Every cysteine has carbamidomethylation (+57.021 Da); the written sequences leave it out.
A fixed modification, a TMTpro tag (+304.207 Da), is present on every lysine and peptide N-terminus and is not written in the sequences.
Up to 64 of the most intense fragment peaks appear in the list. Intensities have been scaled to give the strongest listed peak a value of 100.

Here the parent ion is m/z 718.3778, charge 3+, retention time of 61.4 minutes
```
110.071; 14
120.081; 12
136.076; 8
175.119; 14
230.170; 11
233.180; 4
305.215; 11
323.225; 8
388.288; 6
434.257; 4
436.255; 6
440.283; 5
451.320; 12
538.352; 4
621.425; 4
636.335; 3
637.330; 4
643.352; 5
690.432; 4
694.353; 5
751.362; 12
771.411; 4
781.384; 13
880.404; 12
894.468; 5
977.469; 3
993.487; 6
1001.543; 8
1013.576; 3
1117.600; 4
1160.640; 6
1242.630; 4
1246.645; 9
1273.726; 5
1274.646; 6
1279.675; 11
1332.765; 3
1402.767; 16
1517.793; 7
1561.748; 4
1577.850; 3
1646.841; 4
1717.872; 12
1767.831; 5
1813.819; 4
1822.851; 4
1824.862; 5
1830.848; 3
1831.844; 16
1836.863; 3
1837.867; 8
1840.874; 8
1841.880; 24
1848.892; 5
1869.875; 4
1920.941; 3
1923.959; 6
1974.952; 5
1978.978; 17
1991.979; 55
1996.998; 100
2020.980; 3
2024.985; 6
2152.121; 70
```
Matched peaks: y1 (175.119), y5 (1013.576), y6 (1160.640), y7 (1273.726), y8 (1402.767), y9 (1517.793), y10 (1646.841), y11 (1717.872), b1 (436.255), b3 (636.335), b4 (751.362), b5 (880.404), b6 (993.487), imm(F) (120.081), imm(Y) (136.076), cleaved tag (305.215)
Sequence: MAEDELFNKYER
Conf.: firm
Molecular formula: C83[13C]14H151N19[15N]4O29S | Monoisotopic mass: 2152.1120 Da | Precursor error: -0.2 ppm | Intensity explained: 21% | Cleavages seen: 8 of 11 | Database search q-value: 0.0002 | Protein match: Nuclear pore complex protein Nup107 (Nup107, P52590) | Species: Rattus norvegicus | Neutral mass: 2152.112 Da

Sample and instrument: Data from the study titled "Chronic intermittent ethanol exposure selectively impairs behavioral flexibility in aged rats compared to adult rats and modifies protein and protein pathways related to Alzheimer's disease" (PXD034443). Sample from Rattus norvegicus. Sample details: material: hippocampus; time: young adult (8 weeks old at start); tmt mix: ethanol gavage and water gavage rats; fraction: 22. Proteolysis: trypsin. The mass spectrometer used for acquisition was Q Exactive HF.